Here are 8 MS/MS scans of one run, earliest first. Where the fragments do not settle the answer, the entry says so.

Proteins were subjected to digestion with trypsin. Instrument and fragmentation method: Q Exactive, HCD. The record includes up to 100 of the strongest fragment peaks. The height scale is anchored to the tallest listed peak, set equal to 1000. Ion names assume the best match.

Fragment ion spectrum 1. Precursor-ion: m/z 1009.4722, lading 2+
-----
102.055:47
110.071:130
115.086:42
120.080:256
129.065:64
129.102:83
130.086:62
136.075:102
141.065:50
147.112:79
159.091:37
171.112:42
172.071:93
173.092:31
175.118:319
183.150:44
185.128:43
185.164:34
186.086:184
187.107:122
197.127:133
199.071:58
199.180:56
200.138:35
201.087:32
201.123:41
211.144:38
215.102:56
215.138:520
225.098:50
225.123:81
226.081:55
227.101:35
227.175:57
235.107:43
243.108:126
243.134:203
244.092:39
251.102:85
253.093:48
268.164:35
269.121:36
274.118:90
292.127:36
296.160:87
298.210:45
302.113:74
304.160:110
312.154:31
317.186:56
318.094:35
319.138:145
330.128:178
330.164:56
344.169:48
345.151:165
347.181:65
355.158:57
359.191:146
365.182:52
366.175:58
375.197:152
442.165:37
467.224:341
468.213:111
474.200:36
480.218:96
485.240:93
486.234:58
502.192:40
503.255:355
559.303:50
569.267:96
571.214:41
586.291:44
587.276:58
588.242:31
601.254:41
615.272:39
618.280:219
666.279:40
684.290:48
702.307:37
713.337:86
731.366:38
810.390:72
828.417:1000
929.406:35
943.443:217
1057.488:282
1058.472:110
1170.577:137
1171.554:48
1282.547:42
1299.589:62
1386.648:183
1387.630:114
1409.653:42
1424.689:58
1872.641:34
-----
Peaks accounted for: 175.118 is y1 +R; 304.160 is y2 +E; 375.197 is y3 +A; 503.255 is y4 +Q; 618.280 is y5 +D; 731.366 is y6 +I; 828.417 is y7 +P; 943.443 is y8 +D; 1057.488 is y9 +N; 1170.577 is y10 +L; 1386.648 is y12 +SE; 243.134 is b2 +EI; 485.240 is b5 +ANG; 486.234 is y4-NH3; 601.254 is y5-NH3; 225.123 is b2-H2O; 296.160 is b3-H2O; 467.224 is b5-H2O; 468.213 is b5-NH3; 615.272 is b6-NH3; 702.307 is b7-NH3; 1058.472 is b10-NH3; 102.055 is a1; 215.138 is a2; 172.071 is NG internal; 173.092 is AE-CO internal; 183.150 is PI-CO internal; 185.128 is IA internal; 186.086 is AN internal; 201.087 is AE internal; 211.144 is PI internal; 235.107 is FS internal; 243.108 is ANG internal; 244.092 is DQ internal; 274.118 is GFS-H2O internal; 292.127 is GFS internal; 312.154 is SEL-H2O internal; 319.138 is NGF internal; 330.164 is SEL internal; 120.080 is immonium F
Peptide: EIANGFSELNDPIDQAER
How sure: 60%
Close rivals: ELANGFSELNDPIDQAER 35%
These differ only by I and L, which have the same mass.

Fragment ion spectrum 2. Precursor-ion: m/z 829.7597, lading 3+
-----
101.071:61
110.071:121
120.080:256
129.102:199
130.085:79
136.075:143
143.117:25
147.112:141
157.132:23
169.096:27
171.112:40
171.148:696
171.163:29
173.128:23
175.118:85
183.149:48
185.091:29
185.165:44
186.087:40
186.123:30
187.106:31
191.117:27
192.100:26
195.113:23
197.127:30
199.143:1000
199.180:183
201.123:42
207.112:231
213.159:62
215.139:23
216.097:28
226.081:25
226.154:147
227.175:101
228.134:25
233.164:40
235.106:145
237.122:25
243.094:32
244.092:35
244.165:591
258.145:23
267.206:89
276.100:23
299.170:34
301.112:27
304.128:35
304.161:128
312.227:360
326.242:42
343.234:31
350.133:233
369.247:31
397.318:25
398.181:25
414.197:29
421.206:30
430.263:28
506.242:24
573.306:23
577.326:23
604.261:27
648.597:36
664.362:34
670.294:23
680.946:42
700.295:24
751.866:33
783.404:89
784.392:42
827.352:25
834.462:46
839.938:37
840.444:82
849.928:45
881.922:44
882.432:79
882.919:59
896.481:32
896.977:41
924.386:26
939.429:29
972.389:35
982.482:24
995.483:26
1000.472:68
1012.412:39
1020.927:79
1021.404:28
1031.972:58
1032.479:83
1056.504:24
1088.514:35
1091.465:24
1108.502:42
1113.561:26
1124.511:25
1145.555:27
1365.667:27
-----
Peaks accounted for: 147.112 is y1 +K; 244.165 is y2 +P; 343.234 is y3 +V; 430.263 is y4 +S; 577.326 is y5 +F; 664.362 is y6 +S; 834.462 is y8 +GL; 1365.667 is y14; 751.866 is y15²⁺ +H; 881.922 is y17²⁺ +PY; 939.429 is y18²⁺ +D; 1031.972 is y20²⁺ +GQ; 1088.514 is y21²⁺ +L; 199.143 is b2 +VV; 312.227 is b3 +I; 129.102 is y1-H2O; 130.085 is y1-NH3; 226.154 is y2-H2O; 849.928 is y17-CH4SO²⁺; 1113.561 is b22-H2O²⁺; 171.148 is a2; 143.117 is LG-CO internal; 169.096 is SV-H2O internal; 171.112 is LG internal; 173.128 is LS-CO internal; 185.165 is VI-CO internal; 186.087 is GQ internal; 187.106 is SV internal; 197.127 is VP internal; 199.180 is IL-CO internal; 201.123 is LS internal; 207.112 is SF-CO internal; 213.159 is VI internal; 216.097 is QD-CO internal; 227.175 is IL internal; 235.106 is SF internal; 244.092 is QD internal; 276.100 is AM(+15.99)G internal; 299.170 is LGQ internal; 301.112 is GQD internal; 326.242 is VIL internal; 398.181 is PYH internal; 421.206 is SFSV internal; 101.071 is immonium Q; 110.071 is immonium H; 120.080 is immonium F; 136.075 is immonium Y; 1032.479 is y20²⁺ M+1
Peptide: VVILGQDPYHGAGQAM(+15.99)GLSFSVPK
How sure: 99%

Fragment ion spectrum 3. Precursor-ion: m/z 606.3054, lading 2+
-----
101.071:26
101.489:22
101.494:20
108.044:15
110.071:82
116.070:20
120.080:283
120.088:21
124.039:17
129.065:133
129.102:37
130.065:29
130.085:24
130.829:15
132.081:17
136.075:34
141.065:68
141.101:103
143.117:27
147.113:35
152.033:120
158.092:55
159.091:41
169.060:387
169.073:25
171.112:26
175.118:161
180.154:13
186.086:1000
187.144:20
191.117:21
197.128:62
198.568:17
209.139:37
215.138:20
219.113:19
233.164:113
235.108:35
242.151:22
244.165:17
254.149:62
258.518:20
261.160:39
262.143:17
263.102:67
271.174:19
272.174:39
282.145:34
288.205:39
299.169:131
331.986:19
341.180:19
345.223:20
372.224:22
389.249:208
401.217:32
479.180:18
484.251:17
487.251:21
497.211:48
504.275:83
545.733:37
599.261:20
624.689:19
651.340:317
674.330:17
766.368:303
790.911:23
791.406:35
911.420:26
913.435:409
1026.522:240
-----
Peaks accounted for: 175.118 is y1 +R; 288.205 is y2 +L; 389.249 is y3 +T; 504.275 is y4 +D; 651.340 is y5 +F; 766.368 is y6 +D; 913.435 is y7 +F; 1026.522 is y8 +L; 186.086 is b2 +GQ; 299.169 is b3 +L; 372.224 is y3-NH3; 487.251 is y4-NH3; 169.060 is b2-NH3; 282.145 is b3-NH3; 158.092 is a2; 271.174 is a3; 187.144 is TL-CO internal; 197.128 is TL-H2O internal; 215.138 is TL internal; 233.164 is LF-CO internal; 235.108 is FD-CO internal; 261.160 is LF internal; 263.102 is FD internal; 101.071 is immonium Q; 120.080 is immonium F
Peptide: GQLFDFDTLR
How sure: 99%

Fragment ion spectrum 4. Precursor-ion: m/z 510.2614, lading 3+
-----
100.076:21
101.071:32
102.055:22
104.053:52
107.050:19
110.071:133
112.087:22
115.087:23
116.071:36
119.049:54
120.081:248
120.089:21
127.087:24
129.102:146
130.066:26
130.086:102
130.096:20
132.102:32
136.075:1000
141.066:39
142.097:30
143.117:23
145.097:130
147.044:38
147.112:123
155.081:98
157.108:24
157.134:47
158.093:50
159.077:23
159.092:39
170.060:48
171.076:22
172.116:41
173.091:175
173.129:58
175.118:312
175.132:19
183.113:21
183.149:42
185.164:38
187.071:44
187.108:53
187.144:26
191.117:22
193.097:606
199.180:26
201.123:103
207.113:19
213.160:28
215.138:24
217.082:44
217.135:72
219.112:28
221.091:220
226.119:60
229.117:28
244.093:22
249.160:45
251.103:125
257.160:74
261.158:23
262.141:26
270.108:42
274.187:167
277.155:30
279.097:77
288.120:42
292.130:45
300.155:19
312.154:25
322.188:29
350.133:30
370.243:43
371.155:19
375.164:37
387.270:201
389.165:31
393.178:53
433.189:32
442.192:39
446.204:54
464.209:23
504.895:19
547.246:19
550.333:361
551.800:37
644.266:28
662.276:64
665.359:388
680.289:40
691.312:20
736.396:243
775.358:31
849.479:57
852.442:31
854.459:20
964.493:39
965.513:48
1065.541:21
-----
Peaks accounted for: 175.118 is y1 +R; 274.187 is y2 +V; 387.270 is y3 +L; 550.333 is y4 +Y; 665.359 is y5 +D; 736.396 is y6 +A; 849.479 is y7 +L; 221.091 is b2 +GY; 292.130 is b3 +A; 393.178 is b4 +T; 464.209 is b5 +A; 680.289 is b7 +TD; 157.108 is y1-H2O; 158.093 is y1-NH3; 257.160 is y2-NH3; 370.243 is y3-NH3; 375.164 is b4-H2O; 446.204 is b5-H2O; 547.246 is b6-H2O; 662.276 is b7-H2O; 775.358 is b8-H2O; 193.097 is a2; 145.097 is AT-CO internal; 155.081 is AT-H2O internal; 159.077 is AD-CO internal; 173.091 is AT internal; 185.164 is LV-CO internal; 187.071 is AD internal; 201.123 is DL-CO internal; 213.160 is LV internal; 217.082 is TD internal; 229.117 is DL internal; 249.160 is YL-CO internal; 251.103 is DY-CO internal; 270.108 is ATD-H2O internal; 277.155 is YL internal; 279.097 is DY internal; 288.120 is ATD internal; 300.155 is DLA internal; 350.133 is ADY internal; 389.165 is TATD internal; 112.087 is immonium R-NH3; 136.075 is immonium Y
Peptide: GYATATDLADYLVR
How sure: 99%

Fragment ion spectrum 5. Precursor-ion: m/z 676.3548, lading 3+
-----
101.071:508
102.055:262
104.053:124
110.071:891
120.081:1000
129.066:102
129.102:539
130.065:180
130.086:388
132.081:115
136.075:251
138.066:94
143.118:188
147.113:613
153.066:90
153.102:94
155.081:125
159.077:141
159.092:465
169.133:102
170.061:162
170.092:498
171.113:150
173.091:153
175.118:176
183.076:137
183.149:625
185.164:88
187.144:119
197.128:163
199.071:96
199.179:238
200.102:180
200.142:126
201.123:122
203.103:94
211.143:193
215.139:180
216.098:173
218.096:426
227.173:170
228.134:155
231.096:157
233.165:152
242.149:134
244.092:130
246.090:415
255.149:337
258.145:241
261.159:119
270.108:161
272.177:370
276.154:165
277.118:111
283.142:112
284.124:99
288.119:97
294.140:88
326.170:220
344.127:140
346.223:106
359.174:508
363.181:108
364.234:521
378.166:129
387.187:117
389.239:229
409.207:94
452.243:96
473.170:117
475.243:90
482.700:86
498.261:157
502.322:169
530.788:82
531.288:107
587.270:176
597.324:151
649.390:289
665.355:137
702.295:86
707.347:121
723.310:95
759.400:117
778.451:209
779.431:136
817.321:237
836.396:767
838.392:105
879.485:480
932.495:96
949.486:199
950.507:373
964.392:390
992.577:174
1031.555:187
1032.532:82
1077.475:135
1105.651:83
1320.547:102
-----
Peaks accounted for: 147.113 is y1 +K; 276.154 is y2 +E; 389.239 is y3 +L; 502.322 is y4 +L; 649.390 is y5 +F; 879.485 is y7 +TE; 950.507 is y8 +A; 227.173 is b2 +LL; 364.234 is b3 +H; 707.347 is b6 +PMD; 836.396 is b7 +E; 949.486 is b8 +L; 475.243 is b8²⁺; 129.102 is y1-H2O; 130.086 is y1-NH3; 258.145 is y2-H2O; 530.788 is y9-H2O²⁺; 346.223 is b3-H2O; 199.179 is a2; 344.127 is PMD internal; 378.166 is TEF internal; 473.170 is PMDE internal; 101.071 is immonium Q; 102.055 is immonium E; 104.053 is immonium M; 110.071 is immonium H; 120.081 is immonium F; 531.288 is y9-H2O²⁺ M+1
Peptide: LLHPMDELQATEFLLEK
How sure: 99%

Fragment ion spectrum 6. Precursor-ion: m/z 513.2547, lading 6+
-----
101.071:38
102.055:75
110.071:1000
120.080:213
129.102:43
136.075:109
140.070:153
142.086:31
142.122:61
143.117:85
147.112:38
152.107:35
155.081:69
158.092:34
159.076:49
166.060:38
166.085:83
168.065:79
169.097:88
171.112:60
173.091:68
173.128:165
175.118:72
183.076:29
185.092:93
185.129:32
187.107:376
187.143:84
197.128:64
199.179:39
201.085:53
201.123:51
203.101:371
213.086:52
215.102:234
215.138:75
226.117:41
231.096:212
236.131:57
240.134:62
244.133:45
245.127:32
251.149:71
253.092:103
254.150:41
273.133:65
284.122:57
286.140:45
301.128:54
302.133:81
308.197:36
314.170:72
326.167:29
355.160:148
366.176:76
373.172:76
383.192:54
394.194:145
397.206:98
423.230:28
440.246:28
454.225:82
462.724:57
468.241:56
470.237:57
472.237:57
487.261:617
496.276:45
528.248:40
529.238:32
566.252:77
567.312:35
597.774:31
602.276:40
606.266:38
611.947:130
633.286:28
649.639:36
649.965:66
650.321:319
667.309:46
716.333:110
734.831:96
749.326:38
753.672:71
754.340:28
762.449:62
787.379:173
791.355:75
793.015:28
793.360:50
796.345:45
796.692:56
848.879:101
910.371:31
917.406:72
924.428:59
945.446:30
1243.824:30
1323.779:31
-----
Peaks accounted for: 175.118 is y1 +R; 487.261 is y4 +PQS; 244.133 is y4²⁺; 650.321 is y5 +Y; 787.379 is y6 +H; 394.194 is y6²⁺; 924.428 is y7 +H; 462.724 is y7²⁺; 528.248 is y8²⁺ +M; 734.831 is y11²⁺ +HEF; 848.879 is y13²⁺ +DI; 566.252 is y13³⁺; 917.406 is y14²⁺ +H; 611.947 is y14³⁺; 649.639 is y15³⁺ +I; 716.333 is y17³⁺ +AE; 793.015 is y19³⁺ +TE; 215.102 is b2 +VD; 314.170 is b3 +V; 472.237 is b5 +AS; 158.092 is y1-NH3; 245.127 is y2-NH3; 470.237 is y4-NH3; 454.225 is b5-H2O; 567.312 is b6-H2O; 187.107 is a2; 143.117 is VA-CO internal; 159.076 is AS internal; 171.112 is VA internal; 173.091 is EA-CO internal; 173.128 is SI-CO internal; 183.076 is EA-H2O internal; 187.143 is LT-CO internal; 197.128 is LT-H2O internal; 201.085 is EA internal; 201.123 is SI internal; 203.101 is TE-CO internal; 213.086 is TE-H2O internal; 215.138 is LT internal; 226.117 is PQ internal; 231.096 is TE internal; 251.149 is IH internal; 253.092 is HD internal; 273.133 is HY-CO internal; 284.122 is TEA-H2O internal; 286.140 is DVA internal; 301.128 is HY internal; 302.133 is TEA internal; 366.176 is IHD internal; 373.172 is DVAS internal; 101.071 is immonium Q; 102.055 is immonium E; 110.071 is immonium H; 120.080 is immonium F; 136.075 is immonium Y
Peptide: VDVASILTEAEIHDIHEFMHHYPQSR
How sure: 99%

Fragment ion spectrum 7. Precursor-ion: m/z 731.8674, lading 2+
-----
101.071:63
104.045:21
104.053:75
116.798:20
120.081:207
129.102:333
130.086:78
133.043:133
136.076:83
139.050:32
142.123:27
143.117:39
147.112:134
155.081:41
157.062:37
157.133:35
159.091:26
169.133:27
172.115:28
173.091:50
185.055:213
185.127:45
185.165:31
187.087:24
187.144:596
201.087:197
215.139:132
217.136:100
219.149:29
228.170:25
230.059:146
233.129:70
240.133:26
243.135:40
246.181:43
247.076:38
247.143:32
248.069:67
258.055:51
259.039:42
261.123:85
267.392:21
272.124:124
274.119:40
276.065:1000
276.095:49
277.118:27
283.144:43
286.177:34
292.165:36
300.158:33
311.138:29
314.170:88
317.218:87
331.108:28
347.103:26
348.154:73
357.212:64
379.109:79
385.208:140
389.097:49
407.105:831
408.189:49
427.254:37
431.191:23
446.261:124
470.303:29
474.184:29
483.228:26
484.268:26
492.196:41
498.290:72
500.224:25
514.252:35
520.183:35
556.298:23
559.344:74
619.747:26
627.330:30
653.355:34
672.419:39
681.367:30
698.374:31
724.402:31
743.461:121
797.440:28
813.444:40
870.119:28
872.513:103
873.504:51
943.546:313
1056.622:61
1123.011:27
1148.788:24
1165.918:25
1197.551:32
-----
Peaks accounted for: 147.112 is y1 +K; 246.181 is y2 +V; 317.218 is y3 +A; 446.261 is y4 +E; 559.344 is y5 +I; 743.461 is y7 +AI; 872.513 is y8 +E; 943.546 is y9 +A; 1056.622 is y10 +I; 276.065 is b2 +C(+57.02)D; 407.105 is b3 +M; 520.183 is b4 +I; 129.102 is y1-H2O; 130.086 is y1-NH3; 228.170 is y2-H2O; 258.055 is b2-H2O; 389.097 is b3-H2O; 133.043 is a1; 248.069 is a2; 379.109 is a3; 492.196 is a4; 157.133 is IA-CO internal; 173.091 is AE-CO internal; 185.127 is IA internal; 201.087 is AE internal; 215.139 is IE-CO internal; 243.135 is IE internal; 247.076 is DM internal; 272.124 is AEA internal; 314.170 is IAE internal; 385.208 is IAEA internal; 427.254 is EAII internal; 104.053 is immonium M
Peptide: C(+57.02)DMIAEAIIEAVK
How sure: 99%

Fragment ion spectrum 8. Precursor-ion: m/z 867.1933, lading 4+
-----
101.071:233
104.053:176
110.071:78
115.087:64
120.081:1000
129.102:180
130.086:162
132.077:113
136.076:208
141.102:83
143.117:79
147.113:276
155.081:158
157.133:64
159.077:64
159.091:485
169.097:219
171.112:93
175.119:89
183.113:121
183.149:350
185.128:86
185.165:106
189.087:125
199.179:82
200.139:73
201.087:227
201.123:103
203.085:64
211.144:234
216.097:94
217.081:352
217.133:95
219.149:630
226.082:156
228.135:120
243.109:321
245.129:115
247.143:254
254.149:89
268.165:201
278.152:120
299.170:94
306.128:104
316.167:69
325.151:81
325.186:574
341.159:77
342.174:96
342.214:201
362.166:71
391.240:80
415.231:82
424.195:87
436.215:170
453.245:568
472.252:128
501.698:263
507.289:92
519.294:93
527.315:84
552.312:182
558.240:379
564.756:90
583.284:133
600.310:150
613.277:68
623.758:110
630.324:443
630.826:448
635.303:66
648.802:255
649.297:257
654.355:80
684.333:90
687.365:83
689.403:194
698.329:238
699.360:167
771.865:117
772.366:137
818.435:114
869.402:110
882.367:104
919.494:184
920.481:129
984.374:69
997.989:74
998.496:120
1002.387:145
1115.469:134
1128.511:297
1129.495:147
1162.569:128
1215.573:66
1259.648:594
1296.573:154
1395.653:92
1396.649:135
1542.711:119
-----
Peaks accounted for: 147.113 is y1 +K; 278.152 is y2 +M; 391.240 is y3 +L; 519.294 is y4 +Q; 689.403 is y6 +GL; 818.435 is y7 +E; 919.494 is y8 +T; 1259.648 is y11 +PGW; 630.324 is y11²⁺; 247.143 is b2 +VF; 362.166 is b3 +D; 1128.511 is b11; 564.756 is b11²⁺; 613.277 is b12²⁺ +P; 1296.573 is b13 +A; 648.802 is b13²⁺; 1395.653 is b14 +V; 698.329 is b14²⁺; 1542.711 is b15 +F; 771.865 is b15²⁺; 997.989 is b19²⁺; 129.102 is y1-H2O; 130.086 is y1-NH3; 219.149 is a2; 243.109 is GGQ internal; 268.165 is PAV internal; 299.170 is GLQ internal; 325.186 is PLN internal; 341.159 is PGW internal; 342.174 is NQV internal; 415.231 is PAVF internal; 453.245 is PLNQ internal; 472.252 is FPLN internal; 552.312 is PLNQV internal; 101.071 is immonium Q; 104.053 is immonium M; 110.071 is immonium H; 120.081 is immonium F; 159.091 is immonium W; 630.826 is y11²⁺ M+1; 772.366 is b15²⁺ M+1; 998.496 is b19²⁺ M+1; 1396.649 is b14 M+1
Peptide: VFDSTAQHGGQPAVFPLNQVIPGWTEGLQLMK
How sure: 99%